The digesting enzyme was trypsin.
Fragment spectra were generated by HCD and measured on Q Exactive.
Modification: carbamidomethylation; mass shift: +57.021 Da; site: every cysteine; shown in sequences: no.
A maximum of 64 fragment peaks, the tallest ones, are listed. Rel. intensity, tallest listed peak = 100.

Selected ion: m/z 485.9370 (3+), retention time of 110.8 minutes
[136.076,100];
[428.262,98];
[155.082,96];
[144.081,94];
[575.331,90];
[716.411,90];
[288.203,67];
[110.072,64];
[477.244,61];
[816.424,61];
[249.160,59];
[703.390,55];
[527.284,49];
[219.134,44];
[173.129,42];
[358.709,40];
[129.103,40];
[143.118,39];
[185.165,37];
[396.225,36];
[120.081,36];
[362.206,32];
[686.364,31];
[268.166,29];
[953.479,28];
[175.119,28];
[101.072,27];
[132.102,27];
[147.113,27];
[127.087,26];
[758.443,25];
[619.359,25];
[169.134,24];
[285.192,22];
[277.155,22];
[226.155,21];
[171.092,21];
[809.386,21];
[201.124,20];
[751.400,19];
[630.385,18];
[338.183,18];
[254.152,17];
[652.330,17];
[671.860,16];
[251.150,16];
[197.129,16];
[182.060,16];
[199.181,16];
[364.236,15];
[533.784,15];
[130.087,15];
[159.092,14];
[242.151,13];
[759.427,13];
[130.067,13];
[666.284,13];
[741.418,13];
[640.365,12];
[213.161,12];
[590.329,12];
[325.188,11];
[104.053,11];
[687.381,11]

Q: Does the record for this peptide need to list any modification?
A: No.

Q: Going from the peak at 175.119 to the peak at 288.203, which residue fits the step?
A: Measured gap 113.084 versus residue mass 113.084: a match to leucine or isoleucine (L/I).

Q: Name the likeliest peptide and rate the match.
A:
#1 LYIIHGVQEDLR - 99%

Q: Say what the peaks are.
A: 101.072 is immonium Q, 110.072 is immonium H, 136.076 is immonium Y, 175.119 is y1, 249.160 is a2, 277.155 is b2, 288.203 is y2, 364.236 is IIH internal, 477.244 is y8++, 533.784 is y9++, 590.329 is y10++, 671.860 is y11++, 816.424 is y7, 953.479 is y8

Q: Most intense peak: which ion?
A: mz=136.076; ion=immonium Y; description=the immonium ion of tyrosine